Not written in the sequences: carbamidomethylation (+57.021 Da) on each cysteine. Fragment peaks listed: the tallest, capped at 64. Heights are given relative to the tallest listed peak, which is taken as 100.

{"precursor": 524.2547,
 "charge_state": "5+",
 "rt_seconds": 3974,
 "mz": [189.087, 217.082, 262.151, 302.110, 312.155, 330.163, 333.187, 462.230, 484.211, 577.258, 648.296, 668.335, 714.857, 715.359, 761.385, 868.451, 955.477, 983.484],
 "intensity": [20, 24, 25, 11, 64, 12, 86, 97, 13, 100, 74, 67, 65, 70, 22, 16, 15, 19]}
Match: DTILDWEDSLPDRDLALADEASR at M+1, highly likely
Calculated monoisotopic mass: 2615.2351 Da
Backbone bonds with an ion: 9 of 22
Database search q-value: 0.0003
Source protein: NAD-dependent protein deacylase sirtuin-6 (SIRT6, Q8N6T7)
Protein positions: 183-205
Protein's organism: Homo sapiens
Precursor neutral mass: 2616.237 Da (M+1 peak)
Residues whose order the peaks leave open: D1-T2, L4-L10, P11-A16, S22-R23
Matched peaks:
262.15 y2
333.19 y3
462.23 y4
577.26 y5
648.30 y6
761.39 y7
714.86 y13^2+
217.08 b2
330.16 b3
312.16 b3-H2O
189.09 a2
668.34 int(PDRDLA)
715.36 y13^2+ isotope

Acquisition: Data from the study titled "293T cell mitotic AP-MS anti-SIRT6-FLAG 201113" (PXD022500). Organism(s): Homo sapiens. Sample conditions: strain: HEK293T; material: cells; treatment: paclitaxel (mitotic arrest); time: mitosis; medium: DMEM with 10% fetal bovine serum; extract: anti-FLAG immunoprecipitation, in-gel digest. The sample was digested using trypsin. Fragmentation: HCD; instrument: Q Exactive HF.